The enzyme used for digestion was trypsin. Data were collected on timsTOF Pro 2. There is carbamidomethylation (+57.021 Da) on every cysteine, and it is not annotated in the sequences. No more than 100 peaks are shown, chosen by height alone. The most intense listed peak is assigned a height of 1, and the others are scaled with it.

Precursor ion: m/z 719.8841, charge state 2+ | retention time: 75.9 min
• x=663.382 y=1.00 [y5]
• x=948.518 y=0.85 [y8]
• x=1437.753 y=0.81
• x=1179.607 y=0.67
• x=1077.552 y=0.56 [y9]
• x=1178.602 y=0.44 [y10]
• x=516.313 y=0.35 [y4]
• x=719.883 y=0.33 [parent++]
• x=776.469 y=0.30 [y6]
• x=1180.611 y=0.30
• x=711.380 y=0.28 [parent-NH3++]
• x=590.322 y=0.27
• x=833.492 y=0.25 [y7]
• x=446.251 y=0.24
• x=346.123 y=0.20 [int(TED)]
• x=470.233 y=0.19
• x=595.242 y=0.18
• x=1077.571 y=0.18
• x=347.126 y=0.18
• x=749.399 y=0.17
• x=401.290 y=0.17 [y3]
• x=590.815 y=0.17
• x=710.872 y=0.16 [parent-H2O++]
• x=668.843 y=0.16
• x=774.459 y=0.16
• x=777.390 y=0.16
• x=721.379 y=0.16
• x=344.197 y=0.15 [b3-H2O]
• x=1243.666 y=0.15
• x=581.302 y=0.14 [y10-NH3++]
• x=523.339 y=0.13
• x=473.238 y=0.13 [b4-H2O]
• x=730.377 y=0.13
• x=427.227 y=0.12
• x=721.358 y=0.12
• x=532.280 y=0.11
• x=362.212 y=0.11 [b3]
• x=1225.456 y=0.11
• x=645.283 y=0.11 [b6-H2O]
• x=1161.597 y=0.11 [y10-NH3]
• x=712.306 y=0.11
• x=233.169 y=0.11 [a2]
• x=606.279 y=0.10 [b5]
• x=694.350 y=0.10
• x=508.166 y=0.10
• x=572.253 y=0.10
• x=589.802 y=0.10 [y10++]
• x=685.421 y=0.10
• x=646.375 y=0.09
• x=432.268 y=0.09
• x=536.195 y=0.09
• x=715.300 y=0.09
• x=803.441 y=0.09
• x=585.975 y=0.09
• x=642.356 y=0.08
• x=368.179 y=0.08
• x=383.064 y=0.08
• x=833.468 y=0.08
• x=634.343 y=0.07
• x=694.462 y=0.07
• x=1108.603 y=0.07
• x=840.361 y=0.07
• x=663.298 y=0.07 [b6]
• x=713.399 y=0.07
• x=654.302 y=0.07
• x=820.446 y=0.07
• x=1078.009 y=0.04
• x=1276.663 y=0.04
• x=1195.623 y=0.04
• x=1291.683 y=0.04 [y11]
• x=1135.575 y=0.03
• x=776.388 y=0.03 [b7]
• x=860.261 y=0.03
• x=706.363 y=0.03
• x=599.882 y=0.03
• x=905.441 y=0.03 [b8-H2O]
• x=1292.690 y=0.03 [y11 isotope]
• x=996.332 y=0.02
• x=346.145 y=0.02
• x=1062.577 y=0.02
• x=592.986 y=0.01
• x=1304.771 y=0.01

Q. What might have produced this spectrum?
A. FLTEDGLFDIIR (99%)

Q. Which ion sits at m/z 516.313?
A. m/z 516.313 represents y4, namely the last 4 residues (DIIR), charge 1+.

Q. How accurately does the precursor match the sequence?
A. Calculation gives m/z 719.8825, hence an error of +2.3 ppm.